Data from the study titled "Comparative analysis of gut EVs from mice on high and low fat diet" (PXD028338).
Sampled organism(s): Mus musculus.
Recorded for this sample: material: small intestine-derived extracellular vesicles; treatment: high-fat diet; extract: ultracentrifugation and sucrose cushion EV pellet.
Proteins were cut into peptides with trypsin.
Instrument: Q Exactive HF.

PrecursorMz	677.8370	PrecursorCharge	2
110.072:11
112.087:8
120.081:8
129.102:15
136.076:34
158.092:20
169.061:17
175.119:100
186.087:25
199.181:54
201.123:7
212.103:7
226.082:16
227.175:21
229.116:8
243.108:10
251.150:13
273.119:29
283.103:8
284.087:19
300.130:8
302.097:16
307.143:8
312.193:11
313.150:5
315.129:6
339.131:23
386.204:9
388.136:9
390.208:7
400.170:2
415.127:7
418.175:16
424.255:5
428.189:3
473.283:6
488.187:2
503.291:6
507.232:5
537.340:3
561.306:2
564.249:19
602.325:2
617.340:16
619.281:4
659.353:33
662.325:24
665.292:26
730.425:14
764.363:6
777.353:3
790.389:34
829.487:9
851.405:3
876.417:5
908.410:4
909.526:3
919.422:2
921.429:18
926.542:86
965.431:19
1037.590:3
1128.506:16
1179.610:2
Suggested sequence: IIYGGSVTGAT[Formyl]C[Carbamidomethyl]K
Match probability: 0.85
Mods: formylation on T11 and carbamidomethylation on C12
Formula: C58H95N15O20S
Monoisotopic mass: 1353.6599 Da
Precursor mass error: -0.3 ppm
Bond coverage: 9 of 12
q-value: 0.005
Taxon: Mus musculus
Precursor neutral mass: 1353.659 Da
Fragment matches:
- y1-H2O, 129.102
- immonium Y, 136.076
- a2, 199.181
- b2, 227.175
- y2, 307.143
- y3-H2O, 418.175
- y4, 507.232
- y5, 564.249
- y6, 665.292
- y7, 764.363
- y8, 851.405
- y9, 908.410
- y10, 965.431
- y11, 1128.506